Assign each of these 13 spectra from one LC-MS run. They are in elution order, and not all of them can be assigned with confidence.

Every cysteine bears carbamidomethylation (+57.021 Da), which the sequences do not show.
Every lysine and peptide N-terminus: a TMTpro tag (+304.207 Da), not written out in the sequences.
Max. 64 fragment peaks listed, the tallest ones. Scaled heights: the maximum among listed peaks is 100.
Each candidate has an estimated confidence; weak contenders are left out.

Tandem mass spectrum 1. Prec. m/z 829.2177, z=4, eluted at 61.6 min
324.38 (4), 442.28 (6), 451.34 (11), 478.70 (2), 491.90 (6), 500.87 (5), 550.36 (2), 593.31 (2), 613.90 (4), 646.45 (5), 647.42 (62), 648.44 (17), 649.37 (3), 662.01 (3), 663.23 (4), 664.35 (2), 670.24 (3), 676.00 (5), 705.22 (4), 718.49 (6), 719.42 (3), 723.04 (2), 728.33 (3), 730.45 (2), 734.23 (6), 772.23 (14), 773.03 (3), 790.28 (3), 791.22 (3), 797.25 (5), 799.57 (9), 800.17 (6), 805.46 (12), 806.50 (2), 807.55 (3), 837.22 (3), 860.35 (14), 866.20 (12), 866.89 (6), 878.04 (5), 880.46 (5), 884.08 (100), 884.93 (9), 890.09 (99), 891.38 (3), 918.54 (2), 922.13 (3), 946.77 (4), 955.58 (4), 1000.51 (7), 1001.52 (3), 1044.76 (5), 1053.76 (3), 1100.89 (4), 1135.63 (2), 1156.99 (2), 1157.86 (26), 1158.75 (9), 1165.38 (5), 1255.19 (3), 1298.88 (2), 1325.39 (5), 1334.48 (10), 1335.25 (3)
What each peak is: 890.09 b19+++, 647.42 y3, 1157.86 y16++, 648.44 y3 iso1, 772.23 y16+++, 866.20 b18+++, 805.46 y5, 451.34 y1, 1334.48 b19++, 1000.51 b6, 718.49 y4, 1044.76 y14++, 663.23 b3, 1255.19 b17++, 1001.52 b6 iso1, 719.42 y4 iso1, 664.35 b3 iso1, 806.50 y5 iso1, 1298.88 b18++, 918.54 y6, 550.36 y2
Top hit: DQDHTVPEPLKN[Deamidated]ESPVISAPVK 80%

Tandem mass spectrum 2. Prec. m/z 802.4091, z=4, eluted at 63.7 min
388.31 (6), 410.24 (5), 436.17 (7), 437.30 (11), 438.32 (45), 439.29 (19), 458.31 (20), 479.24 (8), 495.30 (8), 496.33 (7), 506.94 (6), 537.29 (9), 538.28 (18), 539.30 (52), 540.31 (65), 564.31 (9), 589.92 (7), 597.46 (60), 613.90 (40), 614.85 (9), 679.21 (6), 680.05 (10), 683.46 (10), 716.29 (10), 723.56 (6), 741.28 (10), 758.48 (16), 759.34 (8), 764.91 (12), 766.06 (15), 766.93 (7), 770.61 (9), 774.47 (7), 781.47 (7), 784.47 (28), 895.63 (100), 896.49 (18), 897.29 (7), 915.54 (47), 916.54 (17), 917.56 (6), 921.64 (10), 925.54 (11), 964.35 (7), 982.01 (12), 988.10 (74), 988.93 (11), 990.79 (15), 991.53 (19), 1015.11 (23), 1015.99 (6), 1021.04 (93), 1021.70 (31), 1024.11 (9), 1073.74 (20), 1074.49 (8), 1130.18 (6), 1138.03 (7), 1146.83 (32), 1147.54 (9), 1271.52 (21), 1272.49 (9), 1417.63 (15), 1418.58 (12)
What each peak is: 895.63 b11++, 915.54 b6, 613.90 b9++, 1146.83 y19++, 784.47 b5-H2O, 916.54 b6 iso1, 1417.63 y14, 982.01 y16-H2O++, 1418.58 y14 iso1, 925.54 y15++, 741.28 y7-H2O, 479.24 b2, 774.47 a5, 506.94 b7++
Top hit: SSPPELPDVMKPQDSGSSANEQAVQ 90%
Formula: C123[13C]14H222N32[15N]4O49S
Order not fixed by the main ion series: S1-S2, P3-L6, D8-V9, P12-Q25

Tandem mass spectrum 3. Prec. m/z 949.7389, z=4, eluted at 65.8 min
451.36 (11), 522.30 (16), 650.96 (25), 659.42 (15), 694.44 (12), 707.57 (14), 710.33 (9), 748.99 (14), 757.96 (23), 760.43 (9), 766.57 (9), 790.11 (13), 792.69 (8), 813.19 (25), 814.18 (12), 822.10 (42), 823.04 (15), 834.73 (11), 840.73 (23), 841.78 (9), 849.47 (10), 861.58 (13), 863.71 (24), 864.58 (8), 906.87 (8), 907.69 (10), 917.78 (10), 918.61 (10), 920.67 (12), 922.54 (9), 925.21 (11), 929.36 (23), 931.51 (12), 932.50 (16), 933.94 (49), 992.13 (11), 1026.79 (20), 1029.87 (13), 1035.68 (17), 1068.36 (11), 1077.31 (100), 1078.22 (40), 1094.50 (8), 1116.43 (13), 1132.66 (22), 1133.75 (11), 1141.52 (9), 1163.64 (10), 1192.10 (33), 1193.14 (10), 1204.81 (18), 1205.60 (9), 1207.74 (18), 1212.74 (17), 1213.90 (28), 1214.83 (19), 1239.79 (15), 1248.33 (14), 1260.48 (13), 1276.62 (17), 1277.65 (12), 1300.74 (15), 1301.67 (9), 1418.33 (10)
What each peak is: 1077.31 y17++, 822.10 b11++, 1192.10 y19++, 650.96 y9++, 863.71 y13++, 757.96 b10++, 1204.81 b18++, 1276.62 b8, 1035.68 b15++, 522.30 y2, 659.42 y3, 1300.74 y9, 1248.33 b19++, 707.57 b9++, 1260.48 y20++, 861.58 y5, 1277.65 b8 iso1, 694.44 y10++, 451.36 y1, 992.13 b14++, 1163.64 b7, 1418.33 b22++, 760.43 y4, 1301.67 y9 iso1, 710.33 b3, 906.87 y14++
Top hit: EM[Oxidation]EPLGWIHTQPNESPQLSPQDVTTHAK via the M+1 peak 85%
Formula: C154[13C]14H262N40[15N]4O53S
Order not fixed by the main ion series: E1-E3, P4-W7, P12-E14, P16-L18, P20-D22

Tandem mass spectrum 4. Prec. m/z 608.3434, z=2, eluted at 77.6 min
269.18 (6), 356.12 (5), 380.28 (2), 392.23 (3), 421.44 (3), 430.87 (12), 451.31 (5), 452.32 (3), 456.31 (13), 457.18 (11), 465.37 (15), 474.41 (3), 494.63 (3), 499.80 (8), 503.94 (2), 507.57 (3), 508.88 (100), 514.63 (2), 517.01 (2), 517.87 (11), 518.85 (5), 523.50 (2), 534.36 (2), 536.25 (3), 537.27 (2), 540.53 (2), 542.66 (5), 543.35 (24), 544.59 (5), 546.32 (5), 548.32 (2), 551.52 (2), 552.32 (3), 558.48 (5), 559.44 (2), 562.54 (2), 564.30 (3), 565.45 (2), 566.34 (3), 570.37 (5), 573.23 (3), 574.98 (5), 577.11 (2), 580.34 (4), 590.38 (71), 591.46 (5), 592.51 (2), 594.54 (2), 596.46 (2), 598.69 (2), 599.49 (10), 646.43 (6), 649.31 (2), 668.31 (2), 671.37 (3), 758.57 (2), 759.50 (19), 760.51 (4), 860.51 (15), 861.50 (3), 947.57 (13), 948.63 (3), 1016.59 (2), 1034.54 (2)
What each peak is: 759.50 b4, 860.51 b5, 947.57 b6, 457.18 y4, 599.49 p-H2O++, 269.18 y2, 646.43 b3, 356.12 y3, 570.37 y5, 760.51 b4 iso1, 948.63 b6 iso1, 552.32 y5-H2O, 861.50 b5 iso1, 392.23 a1, 1016.59 b7-H2O, 1034.54 b7
Top hit: DLLLTSSY 99%
Formula: C49[13C]7H91N9[15N]2O18
Order not fixed by the main ion series: D1-L3

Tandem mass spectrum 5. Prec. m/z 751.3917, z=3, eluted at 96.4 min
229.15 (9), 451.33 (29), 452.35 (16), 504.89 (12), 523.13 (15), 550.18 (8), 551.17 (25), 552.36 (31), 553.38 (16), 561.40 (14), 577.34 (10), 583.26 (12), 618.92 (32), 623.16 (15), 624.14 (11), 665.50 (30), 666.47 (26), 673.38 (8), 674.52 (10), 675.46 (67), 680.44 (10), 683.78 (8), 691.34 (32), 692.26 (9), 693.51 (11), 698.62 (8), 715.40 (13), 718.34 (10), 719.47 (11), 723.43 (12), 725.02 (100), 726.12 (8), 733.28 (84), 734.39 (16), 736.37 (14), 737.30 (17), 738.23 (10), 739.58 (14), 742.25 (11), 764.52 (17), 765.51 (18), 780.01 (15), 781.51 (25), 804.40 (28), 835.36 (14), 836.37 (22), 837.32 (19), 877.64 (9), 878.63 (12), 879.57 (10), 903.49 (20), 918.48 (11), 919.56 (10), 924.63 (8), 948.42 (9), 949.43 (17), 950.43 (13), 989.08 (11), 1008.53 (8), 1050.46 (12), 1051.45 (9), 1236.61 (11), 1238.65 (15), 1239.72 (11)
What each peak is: 725.02 b10++, 675.46 b9++, 691.34 y6, 618.92 b8++, 804.40 y7, 781.51 b11++, 903.49 y8, 623.16 y11++, 719.47 b4, 989.08 b15++, 1236.61 b8, 577.34 y5, 692.26 y6 iso1, 1008.53 b6, 924.63 b14++, 673.38 y6-H2O
Top hit: FGPICEIDIVLNDGETR 90%
Formula: C92[13C]7H159N23[15N]2O32S
Order not fixed by the main ion series: F1-I4, C5-E6, I7-D8, D13-G14, T16-R17

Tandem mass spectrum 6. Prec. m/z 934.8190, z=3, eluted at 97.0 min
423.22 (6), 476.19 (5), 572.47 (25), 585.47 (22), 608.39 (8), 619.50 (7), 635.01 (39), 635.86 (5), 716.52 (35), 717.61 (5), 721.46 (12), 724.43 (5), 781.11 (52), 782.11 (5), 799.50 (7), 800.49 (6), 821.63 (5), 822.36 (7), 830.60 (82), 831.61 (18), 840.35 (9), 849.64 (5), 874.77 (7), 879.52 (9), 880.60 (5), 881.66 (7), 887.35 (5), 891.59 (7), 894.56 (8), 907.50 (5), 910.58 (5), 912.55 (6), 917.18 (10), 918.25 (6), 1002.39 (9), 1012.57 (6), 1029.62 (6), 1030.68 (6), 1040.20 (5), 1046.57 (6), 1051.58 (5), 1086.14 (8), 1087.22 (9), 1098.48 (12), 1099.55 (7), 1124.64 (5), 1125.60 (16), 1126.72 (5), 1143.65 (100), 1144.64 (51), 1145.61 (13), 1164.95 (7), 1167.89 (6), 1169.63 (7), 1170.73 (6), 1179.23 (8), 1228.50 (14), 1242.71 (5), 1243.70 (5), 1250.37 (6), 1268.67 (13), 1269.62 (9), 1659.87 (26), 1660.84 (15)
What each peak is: 1143.65 y11, 830.60 b12++, 781.11 b11++, 1144.64 y11 iso1, 635.01 b9++, 716.52 b10++, 1659.87 b12, 572.47 y11++, 585.47 b8++, 1125.60 y11-H2O, 1660.84 b12 iso1, 1268.67 b9, 1098.48 b7, 1269.62 b9 iso1, 608.39 y6, 894.56 b5, 1169.63 b8, 1099.55 b7 iso1, 423.22 y4, 1046.57 y10, 1029.62 y10-NH3, 1242.71 y12, 821.63 b12-H2O++, 1243.70 y12 iso1
Top hit: DMETIGFAVYEVPPELVGQPAVH 98%
Formula: C122[13C]7H197N27[15N]2O38S
Order not fixed by the main ion series: D1-I5, G6-F7, P14-V17, G18-Q19, P20-H23

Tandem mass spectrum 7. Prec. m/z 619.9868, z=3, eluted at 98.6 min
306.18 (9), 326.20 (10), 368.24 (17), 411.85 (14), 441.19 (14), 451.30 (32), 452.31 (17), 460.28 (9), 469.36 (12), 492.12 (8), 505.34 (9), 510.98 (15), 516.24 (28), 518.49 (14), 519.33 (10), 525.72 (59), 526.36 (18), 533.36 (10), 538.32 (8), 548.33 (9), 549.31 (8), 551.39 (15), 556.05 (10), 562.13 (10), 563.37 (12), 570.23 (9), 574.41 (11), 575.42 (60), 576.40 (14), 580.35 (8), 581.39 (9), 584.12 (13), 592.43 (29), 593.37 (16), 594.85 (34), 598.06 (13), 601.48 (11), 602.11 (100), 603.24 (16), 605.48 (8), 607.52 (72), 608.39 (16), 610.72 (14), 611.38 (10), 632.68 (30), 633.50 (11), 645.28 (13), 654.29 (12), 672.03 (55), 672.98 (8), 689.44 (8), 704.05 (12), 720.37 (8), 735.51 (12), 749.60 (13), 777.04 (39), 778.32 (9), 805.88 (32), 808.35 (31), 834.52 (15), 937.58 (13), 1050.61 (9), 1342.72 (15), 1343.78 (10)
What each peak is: 607.52 b8++, 525.72 b7++, 672.03 b9++, 777.04 b11++, 808.35 y7, 516.24 y5, 551.39 b2, 834.52 b12++, 1342.72 b9, 645.28 y6, 937.58 b6, 735.51 b4, 1343.78 b9 iso1, 533.36 b2-H2O, 306.18 y3, 1050.61 b7, 720.37 b10++, 605.48 b3-NH3
Top hit: FVAISDLYEPIDDG 90%
Formula: C79[13C]7H129N15[15N]2O28
Order not fixed by the main ion series: F1-V2, A3-I4, S5-D6, D13-G14

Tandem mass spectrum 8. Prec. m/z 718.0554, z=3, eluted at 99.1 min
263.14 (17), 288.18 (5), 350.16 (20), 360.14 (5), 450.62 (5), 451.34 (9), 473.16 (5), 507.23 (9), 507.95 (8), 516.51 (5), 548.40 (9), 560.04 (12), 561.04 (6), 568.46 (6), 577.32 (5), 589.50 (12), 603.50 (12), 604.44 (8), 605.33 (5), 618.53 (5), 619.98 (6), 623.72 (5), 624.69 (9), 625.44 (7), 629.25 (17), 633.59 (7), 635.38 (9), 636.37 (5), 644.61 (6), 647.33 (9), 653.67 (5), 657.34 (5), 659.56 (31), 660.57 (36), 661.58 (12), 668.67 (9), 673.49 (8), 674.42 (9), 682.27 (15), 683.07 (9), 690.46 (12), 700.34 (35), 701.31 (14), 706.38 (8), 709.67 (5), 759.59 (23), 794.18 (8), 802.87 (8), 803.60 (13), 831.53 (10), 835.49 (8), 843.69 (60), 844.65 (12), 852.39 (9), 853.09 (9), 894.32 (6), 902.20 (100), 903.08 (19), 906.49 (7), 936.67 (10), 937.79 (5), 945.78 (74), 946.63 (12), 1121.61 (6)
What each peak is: 902.20 b16++, 945.78 b17++, 843.69 b15-H2O++, 700.34 b5-H2O, 659.56 b11++, 759.59 b13++, 350.16 y3, 263.14 y2, 701.31 b5-H2O iso1, 690.46 a5, 560.04 b9++, 831.53 b6, 936.67 b17-H2O++, 548.40 y5, 635.38 y6, 852.39 b15++, 794.18 b14-H2O++, 802.87 b14++, 835.49 y8, 706.38 y7, 906.49 y9, 1121.61 y11
Top hit: AADVGISLSQAEASVVSPF 90%
Formula: C89[13C]7H155N21[15N]2O32
Order not fixed by the main ion series: A1-I6, S7-L8, P18-F19

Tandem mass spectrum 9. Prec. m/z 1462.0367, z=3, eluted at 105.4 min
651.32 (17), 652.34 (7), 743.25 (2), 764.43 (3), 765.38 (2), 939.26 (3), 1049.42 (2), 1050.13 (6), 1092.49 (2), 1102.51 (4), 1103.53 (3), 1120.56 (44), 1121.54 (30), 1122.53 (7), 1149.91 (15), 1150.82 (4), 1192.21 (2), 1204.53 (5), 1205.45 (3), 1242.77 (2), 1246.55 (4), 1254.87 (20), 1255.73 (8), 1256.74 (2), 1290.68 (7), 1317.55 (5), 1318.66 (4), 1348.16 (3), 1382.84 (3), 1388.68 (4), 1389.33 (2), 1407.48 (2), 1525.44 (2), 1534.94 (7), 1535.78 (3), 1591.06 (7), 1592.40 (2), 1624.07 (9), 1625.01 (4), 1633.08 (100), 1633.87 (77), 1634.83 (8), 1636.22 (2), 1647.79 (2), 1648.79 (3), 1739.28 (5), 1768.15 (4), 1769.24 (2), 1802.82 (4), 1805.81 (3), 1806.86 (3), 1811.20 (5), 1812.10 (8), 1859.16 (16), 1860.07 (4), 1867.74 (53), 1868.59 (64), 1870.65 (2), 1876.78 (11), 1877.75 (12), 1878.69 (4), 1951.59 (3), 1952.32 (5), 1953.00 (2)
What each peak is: 1633.08 b23++, 1867.74 b28++, 1120.56 y11, 1121.54 y11 iso1, 1254.87 y21++, 651.32 y6, 1149.91 y19++, 1877.75 b13 iso1, 1876.78 b13, 1624.07 b23-H2O++, 652.34 y6 iso1, 1591.06 y27++, 1811.20 b27++, 1204.53 b7, 1317.55 b8, 1102.51 y11-H2O, 1318.66 b8 iso1, 1951.59 b30++, 1806.86 b12 iso1, 1205.45 b7 iso1, 1805.81 b12, 764.43 y7, 1103.53 y11-H2O iso1, 743.25 b3
Top hit: DYCGCMIIEDEDAPISITLDDTKPDGSLPAIM[Oxidation]GF 85%
Formula: C177[13C]14H301N39[15N]4O65S4
Order not fixed by the main ion series: D1-C3, G4-I7, E9-D12, P14-I15, S16-K23, P24-S27, P29-A30, I31-F34

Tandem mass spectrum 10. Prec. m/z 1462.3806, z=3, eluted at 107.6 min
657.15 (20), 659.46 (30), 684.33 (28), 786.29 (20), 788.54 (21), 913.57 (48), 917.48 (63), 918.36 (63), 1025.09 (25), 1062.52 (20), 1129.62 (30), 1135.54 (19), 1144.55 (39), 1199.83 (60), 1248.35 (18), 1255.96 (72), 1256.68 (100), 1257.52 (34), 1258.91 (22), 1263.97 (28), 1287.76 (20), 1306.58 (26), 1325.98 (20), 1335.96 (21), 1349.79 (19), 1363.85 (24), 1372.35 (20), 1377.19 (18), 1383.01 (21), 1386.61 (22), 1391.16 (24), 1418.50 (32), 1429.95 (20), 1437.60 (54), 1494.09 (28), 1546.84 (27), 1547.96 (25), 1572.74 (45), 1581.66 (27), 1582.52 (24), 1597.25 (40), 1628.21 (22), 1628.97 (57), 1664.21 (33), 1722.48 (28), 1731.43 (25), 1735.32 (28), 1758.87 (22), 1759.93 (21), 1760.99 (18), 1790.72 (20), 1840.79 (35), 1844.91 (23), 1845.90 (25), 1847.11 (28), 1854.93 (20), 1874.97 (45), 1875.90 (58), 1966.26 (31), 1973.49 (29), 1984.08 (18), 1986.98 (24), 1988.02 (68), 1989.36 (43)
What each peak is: 1256.68 y10, 1255.96 y20++, 917.48 b6, 913.57 y7, 1257.52 y10 iso1, 659.46 b4, 1129.62 b8, 684.33 y5, 1546.84 b12, 1547.96 b12 iso1, 1845.90 y15 iso1, 1986.98 b16, 1844.91 y15, 1758.87 b14, 1628.21 y27++, 1759.93 b14 iso1, 788.54 b5
Top hit: LGALEEPDMTGQLVDLPEYYSWGEELTETQHMIQR via the M+2 peak 55%; LGALEEPDMTGQLVDLPEYYSWGEELTETQ[Deamidated]HMIQR via the M+1 peak 30%
The extra dalton could be deamidation or an isotope peak.

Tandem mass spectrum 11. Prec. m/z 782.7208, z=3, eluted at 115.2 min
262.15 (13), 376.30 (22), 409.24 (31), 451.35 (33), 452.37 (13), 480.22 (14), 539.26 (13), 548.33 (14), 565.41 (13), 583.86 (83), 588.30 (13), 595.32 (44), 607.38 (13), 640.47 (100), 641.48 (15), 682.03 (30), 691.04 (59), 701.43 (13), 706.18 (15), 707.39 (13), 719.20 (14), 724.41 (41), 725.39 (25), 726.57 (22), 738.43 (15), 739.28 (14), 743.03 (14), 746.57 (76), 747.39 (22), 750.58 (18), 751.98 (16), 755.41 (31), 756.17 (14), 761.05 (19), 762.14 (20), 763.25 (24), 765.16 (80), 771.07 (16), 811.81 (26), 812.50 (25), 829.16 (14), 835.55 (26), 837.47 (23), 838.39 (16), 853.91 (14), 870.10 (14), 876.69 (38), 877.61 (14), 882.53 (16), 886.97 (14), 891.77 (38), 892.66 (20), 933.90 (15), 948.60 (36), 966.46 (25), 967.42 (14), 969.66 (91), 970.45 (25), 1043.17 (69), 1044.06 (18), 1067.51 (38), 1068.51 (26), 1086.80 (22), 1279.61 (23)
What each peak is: 640.47 b10++, 969.66 b16++, 583.86 b9++, 746.57 b12-H2O++, 1043.17 b17++, 691.04 b11++, 595.32 y5, 724.41 y6, 876.69 b14++, 1067.51 y9, 409.24 y3, 755.41 b12++, 682.03 b11-H2O++, 1068.51 y9 iso1, 966.46 y8, 725.39 y6 iso1, 837.47 y7, 1279.61 b10, 1086.80 b18++, 376.30 b1, 838.39 y7 iso1, 933.90 b15++, 967.42 y8 iso1, 480.22 y4, 262.15 y2
Top hit: APSSDFADAITELEDAFSR 99%
Formula: C96[13C]7H157N23[15N]2O37
Order not fixed by the main ion series: P2-A9

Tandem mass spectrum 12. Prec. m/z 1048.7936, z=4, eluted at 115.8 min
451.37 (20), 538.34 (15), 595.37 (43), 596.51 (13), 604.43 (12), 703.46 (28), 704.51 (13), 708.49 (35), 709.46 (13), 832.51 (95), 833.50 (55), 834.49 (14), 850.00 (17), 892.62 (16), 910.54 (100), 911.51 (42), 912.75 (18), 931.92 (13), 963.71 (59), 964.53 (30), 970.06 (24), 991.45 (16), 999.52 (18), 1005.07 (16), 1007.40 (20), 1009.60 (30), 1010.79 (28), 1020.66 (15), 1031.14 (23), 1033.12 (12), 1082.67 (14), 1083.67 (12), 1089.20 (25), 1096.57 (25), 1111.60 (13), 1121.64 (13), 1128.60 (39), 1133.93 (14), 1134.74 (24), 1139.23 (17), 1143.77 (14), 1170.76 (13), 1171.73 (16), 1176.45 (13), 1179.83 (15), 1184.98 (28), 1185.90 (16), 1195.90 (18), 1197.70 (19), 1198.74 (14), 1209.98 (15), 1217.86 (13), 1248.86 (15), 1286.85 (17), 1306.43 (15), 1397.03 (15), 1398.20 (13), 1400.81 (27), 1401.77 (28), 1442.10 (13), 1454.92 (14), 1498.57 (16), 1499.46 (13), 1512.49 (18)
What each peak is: 910.54 y6, 832.51 b4, 963.71 b14++, 833.50 b4 iso1, 595.37 y3, 911.51 y6 iso1, 708.49 y4, 1009.60 y7, 1401.77 b9 iso1, 703.46 b3, 1400.81 b9, 1096.57 y8, 451.37 y1, 1197.70 y9, 1498.57 b24++, 1005.07 y17++, 538.34 y2, 1306.43 b20++, 1397.03 y24++, 1198.74 y9 iso1, 704.51 b3 iso1, 709.46 y4 iso1, 596.51 y3 iso1, 1170.76 b7, 604.43 b2
Top hit: WLVEPQIDDPNSNLEEAINEAEAITSVN[Deamidated]SLGSK 95%
Formula: C170[13C]14H293N41[15N]4O65
Order not fixed by the main ion series: W1-L2, P5-I7, P10-L14, A17-E20, A21-I24, N28-S29

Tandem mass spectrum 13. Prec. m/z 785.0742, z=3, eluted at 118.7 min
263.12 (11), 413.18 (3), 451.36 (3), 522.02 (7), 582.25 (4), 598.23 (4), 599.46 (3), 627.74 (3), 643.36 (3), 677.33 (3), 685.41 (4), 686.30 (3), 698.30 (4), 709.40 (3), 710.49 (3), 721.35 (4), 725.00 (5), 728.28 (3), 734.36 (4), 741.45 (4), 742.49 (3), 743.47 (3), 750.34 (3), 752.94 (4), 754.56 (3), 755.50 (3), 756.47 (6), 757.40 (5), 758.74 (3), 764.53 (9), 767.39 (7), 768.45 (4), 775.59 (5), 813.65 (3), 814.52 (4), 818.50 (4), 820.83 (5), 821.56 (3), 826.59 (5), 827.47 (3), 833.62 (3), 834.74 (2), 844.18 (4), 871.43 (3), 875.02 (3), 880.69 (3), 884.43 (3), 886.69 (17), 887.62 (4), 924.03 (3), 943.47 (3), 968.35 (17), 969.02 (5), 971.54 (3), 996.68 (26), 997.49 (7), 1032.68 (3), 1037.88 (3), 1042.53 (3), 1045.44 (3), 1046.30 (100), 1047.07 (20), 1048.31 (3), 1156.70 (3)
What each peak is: 1046.30 b16++, 996.68 b15++, 968.35 b14++, 886.69 b13++, 263.12 y2, 764.53 b11++, 582.25 y5, 1042.53 b7, 943.47 b6
Top hit: DNNPVVVLENELMYGVPF 90%
Formula: C101[13C]7H166N22[15N]2O32S
Order not fixed by the main ion series: D1-V6, L8-E11, L12-M13, P17-F18

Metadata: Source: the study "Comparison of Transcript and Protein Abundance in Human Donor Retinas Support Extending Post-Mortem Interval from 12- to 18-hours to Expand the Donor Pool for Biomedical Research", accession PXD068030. The sample derives from Homo sapiens. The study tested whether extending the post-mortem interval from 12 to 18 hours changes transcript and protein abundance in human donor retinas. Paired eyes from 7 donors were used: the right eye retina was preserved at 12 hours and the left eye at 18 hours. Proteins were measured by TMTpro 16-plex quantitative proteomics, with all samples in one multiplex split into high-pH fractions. Sample details: material: retina (macular punch inferior to fovea); mixed in multiplex: post-mortem interval 12 h and 18 h, 7 donors; fraction: high pH fraction 23% acetonitrile. Proteins were proteolysed with trypsin. How were the spectra acquired? On Orbitrap Eclipse, using CID. Low-resolution MS/MS; allow 0.5 m/z on fragment masses.